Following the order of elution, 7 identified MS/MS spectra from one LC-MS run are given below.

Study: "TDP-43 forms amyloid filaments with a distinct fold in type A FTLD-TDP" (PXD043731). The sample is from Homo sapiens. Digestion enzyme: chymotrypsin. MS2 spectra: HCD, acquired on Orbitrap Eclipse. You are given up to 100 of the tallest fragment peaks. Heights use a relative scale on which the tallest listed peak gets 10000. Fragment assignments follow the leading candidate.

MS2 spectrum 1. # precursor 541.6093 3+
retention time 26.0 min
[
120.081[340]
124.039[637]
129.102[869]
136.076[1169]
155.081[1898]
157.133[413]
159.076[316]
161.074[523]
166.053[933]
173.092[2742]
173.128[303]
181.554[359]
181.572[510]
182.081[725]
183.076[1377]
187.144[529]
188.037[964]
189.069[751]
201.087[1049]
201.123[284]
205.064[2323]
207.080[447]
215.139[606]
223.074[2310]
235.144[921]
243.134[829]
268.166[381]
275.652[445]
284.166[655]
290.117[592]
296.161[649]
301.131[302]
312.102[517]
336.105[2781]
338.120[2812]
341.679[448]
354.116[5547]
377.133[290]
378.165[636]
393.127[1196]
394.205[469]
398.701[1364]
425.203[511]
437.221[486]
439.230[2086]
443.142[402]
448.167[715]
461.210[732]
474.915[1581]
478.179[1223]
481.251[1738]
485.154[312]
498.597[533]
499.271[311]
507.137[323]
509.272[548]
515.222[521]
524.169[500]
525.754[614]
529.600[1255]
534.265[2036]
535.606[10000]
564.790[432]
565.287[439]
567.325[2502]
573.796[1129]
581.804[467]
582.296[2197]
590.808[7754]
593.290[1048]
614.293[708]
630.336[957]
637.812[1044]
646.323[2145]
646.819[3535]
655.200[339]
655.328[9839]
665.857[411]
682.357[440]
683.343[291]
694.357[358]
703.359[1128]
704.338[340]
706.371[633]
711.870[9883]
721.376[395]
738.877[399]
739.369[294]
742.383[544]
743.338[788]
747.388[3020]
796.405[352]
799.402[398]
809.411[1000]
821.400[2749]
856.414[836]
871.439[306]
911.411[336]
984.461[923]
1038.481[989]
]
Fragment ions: 535.606 is precursor-H2O^3+; 711.870 is y11^2+; 655.328 is y10^2+; 590.808 is y9^2+; 646.819 is y10-NH3^2+; 747.388 is y12^2+; 173.092 is a2; 567.325 is y4; 582.296 is y9-NH3^2+; 646.323 is y10-H2O^2+; 439.230 is y3; 534.265 is y8^2+; 474.915 is y11^3+; 183.076 is b2-H2O; 398.701 is y6^2+; 136.076 is Imm-Y; 703.359 is y11-NH3^2+; 201.087 is b2; 809.411 is b7-H2O; 1038.481 is b9-H2O; 243.134 is internal LE; 182.081 is y1; 284.166 is y4^2+; 296.161 is b3-H2O; 525.754 is y8-NH3^2+; 215.139 is internal LE-CO; 498.597 is y12^3+; 425.203 is b4-H2O; 437.221 is y10^3+; 581.804 is y9-H2O^2+; 341.679 is y5^2+; 275.652 is y4-NH3^2+; 682.357 is y5; 738.877 is y12-NH3^2+; 721.376 is b12^2+
Sequences that fit:
* EALELRDNDKTRY (confidence 99%)
Chemical formula: C68H111N21O25 | Source protein: Alpha-enolase (ENO1, P06733)

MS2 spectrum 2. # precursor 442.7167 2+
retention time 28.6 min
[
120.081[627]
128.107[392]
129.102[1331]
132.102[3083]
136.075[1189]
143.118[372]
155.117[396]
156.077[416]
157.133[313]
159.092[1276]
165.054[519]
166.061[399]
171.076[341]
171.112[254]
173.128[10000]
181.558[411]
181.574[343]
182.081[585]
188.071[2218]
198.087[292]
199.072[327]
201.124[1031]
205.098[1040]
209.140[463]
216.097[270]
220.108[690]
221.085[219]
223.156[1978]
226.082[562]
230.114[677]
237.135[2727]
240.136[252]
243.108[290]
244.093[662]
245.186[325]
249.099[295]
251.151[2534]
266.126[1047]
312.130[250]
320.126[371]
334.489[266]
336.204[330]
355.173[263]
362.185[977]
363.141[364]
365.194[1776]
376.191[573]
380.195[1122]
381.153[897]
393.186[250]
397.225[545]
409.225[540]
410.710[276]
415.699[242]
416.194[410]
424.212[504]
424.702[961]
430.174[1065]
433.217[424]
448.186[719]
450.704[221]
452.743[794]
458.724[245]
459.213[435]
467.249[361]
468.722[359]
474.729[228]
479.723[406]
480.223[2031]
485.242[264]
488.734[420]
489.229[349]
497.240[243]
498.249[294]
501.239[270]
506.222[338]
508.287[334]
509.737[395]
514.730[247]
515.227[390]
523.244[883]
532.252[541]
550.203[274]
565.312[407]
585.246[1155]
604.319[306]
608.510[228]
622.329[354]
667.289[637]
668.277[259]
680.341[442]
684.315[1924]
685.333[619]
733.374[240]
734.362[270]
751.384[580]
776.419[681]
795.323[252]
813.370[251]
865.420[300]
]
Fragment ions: 173.128 is a2; 480.223 is internal VHQD; 684.315 is y5; 365.194 is internal VHQ; 159.092 is Imm-W; 585.246 is y4; 430.174 is y3-H2O; 205.098 is y1; 201.124 is b2; 381.153 is internal HQD; 448.186 is y3; 667.289 is y5-NH3; 680.341 is b6; 565.312 is b5; 320.126 is y2; 336.204 is internal VVH
Sequences that fit:
* TVVHQDW (confidence 98%)
Chemical formula: C40H57N11O12 | Source protein: Immunoglobulin heavy constant gamma 2 (IGHG2, P01859)

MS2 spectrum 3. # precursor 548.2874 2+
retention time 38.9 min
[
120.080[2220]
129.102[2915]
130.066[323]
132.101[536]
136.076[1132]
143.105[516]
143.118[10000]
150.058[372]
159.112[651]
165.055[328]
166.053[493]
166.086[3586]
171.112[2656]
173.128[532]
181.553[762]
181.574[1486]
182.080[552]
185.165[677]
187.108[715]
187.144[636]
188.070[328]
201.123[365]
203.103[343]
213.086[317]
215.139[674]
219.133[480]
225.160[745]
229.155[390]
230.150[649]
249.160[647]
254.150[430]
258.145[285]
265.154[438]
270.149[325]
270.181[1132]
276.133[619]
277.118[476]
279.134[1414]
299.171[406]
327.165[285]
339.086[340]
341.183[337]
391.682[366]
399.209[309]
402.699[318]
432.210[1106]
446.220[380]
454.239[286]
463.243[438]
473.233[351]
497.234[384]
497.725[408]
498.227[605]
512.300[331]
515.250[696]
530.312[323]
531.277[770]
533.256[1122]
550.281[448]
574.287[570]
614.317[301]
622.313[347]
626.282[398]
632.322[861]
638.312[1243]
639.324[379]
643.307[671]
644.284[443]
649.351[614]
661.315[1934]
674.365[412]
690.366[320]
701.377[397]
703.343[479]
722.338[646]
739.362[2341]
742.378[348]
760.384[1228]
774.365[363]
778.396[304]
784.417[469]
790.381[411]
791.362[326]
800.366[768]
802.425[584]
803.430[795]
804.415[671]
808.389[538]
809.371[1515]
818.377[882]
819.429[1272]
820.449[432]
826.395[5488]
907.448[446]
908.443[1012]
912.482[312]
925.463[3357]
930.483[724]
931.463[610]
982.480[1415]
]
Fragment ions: 143.118 is a2; 826.395 is y7; 166.086 is y1; 925.463 is y8; 171.112 is b2; 739.362 is y6; 120.080 is Imm-F; 809.371 is y7-NH3; 638.312 is y5; 270.181 is b3; 432.210 is internal STKD; 908.443 is y8-NH3; 930.483 is b9; 187.108 is internal VS; 159.112 is internal VS-CO; 230.150 is internal TK; 722.338 is y6-NH3; 276.133 is y2-H2O; 802.425 is b8; 808.389 is y7-H2O; 277.118 is y2-NH3; 784.417 is b8-H2O; 907.448 is y8-H2O; 463.243 is y8^2+; 701.377 is b7; 473.233 is internal KDTQ; 912.482 is b9-H2O
Sequences that fit:
* GIVSTKDTQF (confidence 99%)
Chemical formula: C48H78N12O17 | Source protein: Immunoglobulin superfamily member 8 (IGSF8, Q969P0)

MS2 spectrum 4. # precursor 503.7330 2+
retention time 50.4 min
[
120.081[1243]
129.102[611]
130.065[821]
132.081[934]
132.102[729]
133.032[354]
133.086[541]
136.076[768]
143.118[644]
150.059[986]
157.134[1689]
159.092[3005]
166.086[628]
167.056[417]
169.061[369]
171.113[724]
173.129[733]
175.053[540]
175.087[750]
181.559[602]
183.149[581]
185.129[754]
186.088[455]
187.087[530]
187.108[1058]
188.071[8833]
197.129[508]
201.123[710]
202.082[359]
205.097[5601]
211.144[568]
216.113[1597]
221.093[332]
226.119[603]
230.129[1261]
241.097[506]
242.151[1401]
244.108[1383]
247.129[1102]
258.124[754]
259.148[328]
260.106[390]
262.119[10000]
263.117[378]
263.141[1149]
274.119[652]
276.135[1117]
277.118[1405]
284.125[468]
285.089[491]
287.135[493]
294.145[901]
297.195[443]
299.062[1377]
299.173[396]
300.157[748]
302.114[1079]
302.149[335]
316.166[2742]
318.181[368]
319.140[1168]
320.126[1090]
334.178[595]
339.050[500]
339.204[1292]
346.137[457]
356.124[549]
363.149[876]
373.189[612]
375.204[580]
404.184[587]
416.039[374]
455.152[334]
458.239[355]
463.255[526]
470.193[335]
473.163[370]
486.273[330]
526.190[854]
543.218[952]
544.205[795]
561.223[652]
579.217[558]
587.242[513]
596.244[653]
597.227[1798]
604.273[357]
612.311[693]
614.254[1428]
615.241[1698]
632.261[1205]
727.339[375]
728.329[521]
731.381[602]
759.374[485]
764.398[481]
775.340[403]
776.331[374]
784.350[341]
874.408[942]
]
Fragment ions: 262.119 is y2; 205.097 is y1; 159.092 is Imm-W; 615.241 is b8-NH3; 614.254 is b8-H2O; 242.151 is internal AIG; 244.108 is y2-H2O; 632.261 is b8; 543.218 is b7-H2O; 544.205 is b7-NH3; 561.223 is b7; 375.204 is y3; 187.087 is y1-H2O; 728.329 is b9-NH3; 287.135 is internal SGAA; 346.137 is b4; 727.339 is b9-H2O; 473.163 is b6-NH3; 604.273 is a8; 784.350 is b10-H2O
Sequences that fit:
* SGSNSGAAIGW (confidence 99%)
Chemical formula: C42H63N13O16 | Source protein: TAR DNA-binding protein 43 (TARDBP, Q13148)

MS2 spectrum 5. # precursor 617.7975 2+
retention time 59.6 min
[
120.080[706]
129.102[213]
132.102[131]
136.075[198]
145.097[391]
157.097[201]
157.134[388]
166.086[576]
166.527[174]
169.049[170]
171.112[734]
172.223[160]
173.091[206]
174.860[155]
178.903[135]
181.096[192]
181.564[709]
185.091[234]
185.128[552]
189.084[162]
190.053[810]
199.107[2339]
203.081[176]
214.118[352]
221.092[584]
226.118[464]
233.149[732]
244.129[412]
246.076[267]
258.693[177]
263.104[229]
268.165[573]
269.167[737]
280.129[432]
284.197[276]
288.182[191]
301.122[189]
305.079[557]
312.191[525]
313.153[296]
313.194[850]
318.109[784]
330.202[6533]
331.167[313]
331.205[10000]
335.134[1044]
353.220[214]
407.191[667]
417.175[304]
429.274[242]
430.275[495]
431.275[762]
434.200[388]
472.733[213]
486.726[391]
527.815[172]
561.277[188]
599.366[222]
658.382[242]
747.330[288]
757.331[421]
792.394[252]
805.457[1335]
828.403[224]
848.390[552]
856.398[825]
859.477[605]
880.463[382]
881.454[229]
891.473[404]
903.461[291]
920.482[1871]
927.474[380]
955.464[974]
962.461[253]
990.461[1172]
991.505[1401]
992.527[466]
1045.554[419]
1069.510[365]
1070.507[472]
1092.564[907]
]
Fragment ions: 955.464 is b8; 856.398 is b7; 190.053 is b1; 120.080 is Imm-F; 859.477 is y7; 166.086 is y1; 305.079 is b2; 1070.507 is b9 13C; 280.129 is y2; 757.331 is b6; 891.473 is b8-CH4SO; 927.474 is a8; 1069.510 is b9; 792.394 is b7-CH4SO; 263.104 is y2-NH3; 828.403 is a7
Sequences that fit:
* (ac)-M(ox)DAPRQVVNF (confidence 90%)
Chemical formula: C53H83N15O17S | Source protein: Phosphoserine aminotransferase (PSAT1, Q9Y617)

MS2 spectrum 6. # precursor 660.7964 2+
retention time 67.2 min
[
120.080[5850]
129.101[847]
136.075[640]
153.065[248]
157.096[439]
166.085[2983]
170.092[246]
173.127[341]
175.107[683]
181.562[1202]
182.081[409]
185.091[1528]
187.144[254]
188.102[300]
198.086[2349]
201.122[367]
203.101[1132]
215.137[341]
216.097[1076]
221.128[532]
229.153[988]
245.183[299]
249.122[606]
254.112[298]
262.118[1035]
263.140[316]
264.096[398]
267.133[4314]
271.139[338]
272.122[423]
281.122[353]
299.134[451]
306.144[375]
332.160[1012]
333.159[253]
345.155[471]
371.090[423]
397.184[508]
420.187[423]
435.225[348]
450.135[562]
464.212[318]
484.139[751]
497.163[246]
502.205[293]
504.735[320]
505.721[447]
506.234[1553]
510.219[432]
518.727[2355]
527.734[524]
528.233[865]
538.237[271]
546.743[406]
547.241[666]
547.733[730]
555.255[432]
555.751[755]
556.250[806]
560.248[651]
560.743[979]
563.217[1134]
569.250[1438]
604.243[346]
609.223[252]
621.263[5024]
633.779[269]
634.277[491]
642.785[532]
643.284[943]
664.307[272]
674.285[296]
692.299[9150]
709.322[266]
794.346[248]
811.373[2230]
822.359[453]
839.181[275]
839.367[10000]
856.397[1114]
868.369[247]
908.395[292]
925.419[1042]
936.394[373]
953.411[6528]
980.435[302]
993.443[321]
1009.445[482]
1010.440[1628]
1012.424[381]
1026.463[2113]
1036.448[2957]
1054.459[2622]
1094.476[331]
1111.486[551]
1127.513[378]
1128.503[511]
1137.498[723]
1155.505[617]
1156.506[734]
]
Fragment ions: 839.367 is b7; 692.299 is b6; 953.411 is b8; 120.080 is Imm-F; 621.263 is b5; 267.133 is y2; 166.085 is y1; 1036.448 is b9-H2O; 1054.459 is b9; 518.727 is b9-H2O^2+; 198.086 is internal NT-H2O; 811.373 is a7; 1026.463 is a9; 506.234 is b4; 185.091 is internal TT-H2O; 569.250 is b10-H2O^2+; 203.101 is internal TT; 216.097 is internal NT; 925.419 is a8; 262.118 is internal FN; 1156.506 is b10 13C; 1137.498 is b10-H2O; 175.107 is internal TT-CO; 1155.505 is b10; 249.122 is y2-H2O; 527.734 is b9^2+; 420.187 is b7^2+; 1127.513 is a10; 464.212 is y4-H2O; 188.102 is internal NT-CO; 674.285 is b6-H2O; 664.307 is a6
Sequences that fit:
* RFSDDAFNTTF (confidence 99%)
Chemical formula: C59H81N15O20 | Source protein: Ras-related protein Rab-10 (RAB10, P61026)

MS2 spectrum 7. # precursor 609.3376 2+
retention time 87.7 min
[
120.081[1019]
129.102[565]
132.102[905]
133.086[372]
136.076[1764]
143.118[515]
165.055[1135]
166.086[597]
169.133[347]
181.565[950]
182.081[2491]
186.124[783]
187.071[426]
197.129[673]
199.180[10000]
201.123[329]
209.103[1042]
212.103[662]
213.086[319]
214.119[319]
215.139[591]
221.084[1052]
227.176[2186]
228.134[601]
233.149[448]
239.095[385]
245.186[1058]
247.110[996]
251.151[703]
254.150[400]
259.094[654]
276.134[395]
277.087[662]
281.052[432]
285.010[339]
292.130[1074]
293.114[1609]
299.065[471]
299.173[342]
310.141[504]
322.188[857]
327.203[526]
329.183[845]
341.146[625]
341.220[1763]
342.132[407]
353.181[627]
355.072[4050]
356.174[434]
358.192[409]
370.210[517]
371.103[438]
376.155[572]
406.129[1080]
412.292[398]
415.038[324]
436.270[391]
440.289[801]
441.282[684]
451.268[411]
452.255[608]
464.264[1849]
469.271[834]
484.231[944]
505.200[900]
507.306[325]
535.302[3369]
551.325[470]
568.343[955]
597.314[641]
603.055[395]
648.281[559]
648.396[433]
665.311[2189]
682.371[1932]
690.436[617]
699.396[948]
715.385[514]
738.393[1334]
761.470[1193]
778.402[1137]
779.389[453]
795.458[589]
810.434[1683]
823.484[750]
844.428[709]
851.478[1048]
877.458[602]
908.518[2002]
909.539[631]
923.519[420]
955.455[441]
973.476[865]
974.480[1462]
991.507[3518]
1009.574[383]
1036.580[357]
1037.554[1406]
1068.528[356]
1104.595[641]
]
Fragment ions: 199.180 is a2; 991.507 is y8; 182.081 is y1; 665.311 is y5; 227.176 is b2; 908.518 is b8; 464.264 is internal NVIH; 136.076 is Imm-Y; 341.220 is b3; 293.114 is y2-NH3; 974.480 is y8-NH3; 761.470 is b7; 778.402 is y6; 292.130 is y2-H2O; 120.081 is Imm-F; 484.231 is internal HAFQ; 322.188 is internal IHA; 440.289 is b4; 1104.595 is y9; 690.436 is b6; 877.458 is y7; 648.281 is y5-NH3; 327.203 is internal INV; 310.141 is y2; 356.174 is internal HAF; 412.292 is a4; 1036.580 is b9
Sequences that fit:
* LINVIHAFQY (confidence 99%)
Chemical formula: C59H88N14O14 | Source protein: Myelin proteolipid protein (PLP1, P60201)